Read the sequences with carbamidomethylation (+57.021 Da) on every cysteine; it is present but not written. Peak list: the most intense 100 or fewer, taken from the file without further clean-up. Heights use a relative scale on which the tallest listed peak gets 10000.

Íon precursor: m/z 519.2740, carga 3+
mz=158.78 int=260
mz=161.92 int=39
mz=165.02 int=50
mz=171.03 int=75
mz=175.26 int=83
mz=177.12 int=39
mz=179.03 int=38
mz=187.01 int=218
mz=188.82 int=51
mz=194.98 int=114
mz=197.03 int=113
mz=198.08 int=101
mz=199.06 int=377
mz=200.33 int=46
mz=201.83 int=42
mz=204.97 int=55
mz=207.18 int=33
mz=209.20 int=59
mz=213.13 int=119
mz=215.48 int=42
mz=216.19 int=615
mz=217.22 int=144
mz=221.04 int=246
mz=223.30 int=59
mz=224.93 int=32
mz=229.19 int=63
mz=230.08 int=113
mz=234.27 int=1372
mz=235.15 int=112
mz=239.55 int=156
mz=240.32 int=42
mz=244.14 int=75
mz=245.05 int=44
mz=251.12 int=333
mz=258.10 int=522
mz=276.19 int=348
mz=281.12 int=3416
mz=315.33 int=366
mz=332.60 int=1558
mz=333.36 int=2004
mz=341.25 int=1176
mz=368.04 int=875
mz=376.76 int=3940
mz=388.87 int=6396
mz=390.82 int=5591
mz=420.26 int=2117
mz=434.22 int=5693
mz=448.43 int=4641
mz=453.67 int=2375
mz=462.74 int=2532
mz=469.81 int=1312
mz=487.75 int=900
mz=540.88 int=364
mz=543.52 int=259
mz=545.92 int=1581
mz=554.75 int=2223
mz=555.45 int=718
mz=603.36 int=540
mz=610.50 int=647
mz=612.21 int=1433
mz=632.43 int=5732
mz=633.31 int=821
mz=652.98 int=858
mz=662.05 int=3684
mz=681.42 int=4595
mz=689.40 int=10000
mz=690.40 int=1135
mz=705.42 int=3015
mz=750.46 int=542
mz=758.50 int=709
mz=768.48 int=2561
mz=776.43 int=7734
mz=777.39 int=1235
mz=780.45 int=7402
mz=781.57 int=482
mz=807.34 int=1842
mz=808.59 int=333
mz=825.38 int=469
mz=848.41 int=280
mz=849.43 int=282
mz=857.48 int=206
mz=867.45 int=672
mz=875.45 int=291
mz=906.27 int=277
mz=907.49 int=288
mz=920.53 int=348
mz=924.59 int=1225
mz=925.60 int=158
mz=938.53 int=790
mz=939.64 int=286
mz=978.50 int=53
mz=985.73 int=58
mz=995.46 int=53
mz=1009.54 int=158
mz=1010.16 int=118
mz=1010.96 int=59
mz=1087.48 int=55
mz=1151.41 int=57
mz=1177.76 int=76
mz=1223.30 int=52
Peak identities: 234.27: y2, 333.36: y3, 448.43: y4, 632.43: y6, 689.40: y7, 776.43: y8, 388.87: y8++, 875.45: y9, 610.50: b6, 681.42: b7, 341.25: b7++, 780.45: b8, 390.82: b8++, 867.45: b9, 434.22: b9++, 924.59: b10, 462.74: b10++, 554.75: b12++, 612.21: b13++, 662.05: b14++, 705.42: b15++, 315.33: y3-H2O, 758.50: y8-H2O, 199.06: b2-NH3, 849.43: b9-H2O, 907.49: b10-NH3, 453.67: b10-H2O++, 545.92: b12-H2O++, 603.36: b13-H2O++, 652.98: b14-H2O++, 633.31: y6 isotope, 690.40: y7 isotope, 777.39: y8 isotope, 781.57: b8 isotope, 925.60: b10 isotope
Hits:
* SQHVSAAVSGIADVSK (99%)
Formula: C65H110N20O24
Matched intensity: 76%
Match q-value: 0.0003
Species: Bacillus subtilis
Measured neutral mass: 1554.800 Da
Residues the ladder does not order: S1-A6, I11-A12

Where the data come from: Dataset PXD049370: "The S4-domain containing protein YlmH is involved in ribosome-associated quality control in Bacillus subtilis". Derived from Bacillus subtilis subsp. subtilis str. 168. The study looks for new ribosome rescue factors in Bacillus subtilis and identifies YlmH as a ribosome-associated quality control factor. Proteomics of anti-FLAG pull-downs (YlmH-FLAG, other tagged proteins and an untagged control) confirmed that YlmH co-purifies with 50S ribosomal subunit proteins. Recorded for this sample: strain: 168; material: cells; medium: LB; extract: anti-FLAG affinity pull-down, in-gel tryptic digest. The enzyme used for digestion was trypsin. Mass spectrometer: Q Exactive Plus. Low-resolution MS/MS; allow 0.5 m/z on fragment masses.